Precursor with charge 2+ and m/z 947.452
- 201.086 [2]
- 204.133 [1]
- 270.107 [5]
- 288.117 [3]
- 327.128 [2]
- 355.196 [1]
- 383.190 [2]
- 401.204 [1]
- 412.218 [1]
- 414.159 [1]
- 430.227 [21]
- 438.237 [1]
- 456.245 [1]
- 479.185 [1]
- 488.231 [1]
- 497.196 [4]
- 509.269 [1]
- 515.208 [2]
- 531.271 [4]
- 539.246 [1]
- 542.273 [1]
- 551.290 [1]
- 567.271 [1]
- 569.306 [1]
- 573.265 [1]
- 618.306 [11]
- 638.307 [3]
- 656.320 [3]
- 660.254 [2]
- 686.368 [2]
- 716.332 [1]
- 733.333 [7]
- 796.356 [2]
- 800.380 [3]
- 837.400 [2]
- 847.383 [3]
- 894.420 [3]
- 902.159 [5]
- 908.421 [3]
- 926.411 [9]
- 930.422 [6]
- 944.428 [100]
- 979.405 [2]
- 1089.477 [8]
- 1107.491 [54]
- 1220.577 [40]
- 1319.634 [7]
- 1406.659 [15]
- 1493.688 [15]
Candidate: AESISSVLYPNDSTPEGK
ID confidence: 0.99
Runners-up: nothing close
Elemental formula: C81H128N20O32
Calculated mass: 1892.9004 Da
Bond coverage: 14 of 17
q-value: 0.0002
From protein: Alpha-1,4 glucan phosphorylase (PPAR00522_LOCUS10682, A0A7S0V133)
Residues: 312-329
Observed mass: 1892.889 Da
Fragment annotation: 201.086: b(2), 204.133: y(2), 270.107: b(3)-H2O, 288.117: b(3), 327.128: int PND, 383.190: b(4)-H2O, 401.204: b(4), 412.218: y(4)-H2O, 414.159: int PNDS, 430.227: y(4), 488.231: b(5), 515.208: int PNDST, 531.271: y(5), 618.306: y(6), 656.320: b(7)-H2O, 733.333: y(7), 847.383: y(8), 926.411: y(9)-H2O, 944.428: y(9), 1089.477: y(10)-H2O, 1107.491: y(10), 1220.577: y(11), 1319.634: y(12), 1406.659: y(13), 1493.688: y(14)

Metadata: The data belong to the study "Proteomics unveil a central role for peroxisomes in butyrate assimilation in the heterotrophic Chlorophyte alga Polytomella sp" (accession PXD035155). Taxon: Polytomella sp. SAG 198.80. Sample conditions: strain: SAG 198.80; material: cells; medium: HBP medium with butyrate (1 gC/L); time: exponential growth phase. Digestion of the proteins employed trypsin. Spectra were acquired on Q Exactive HF.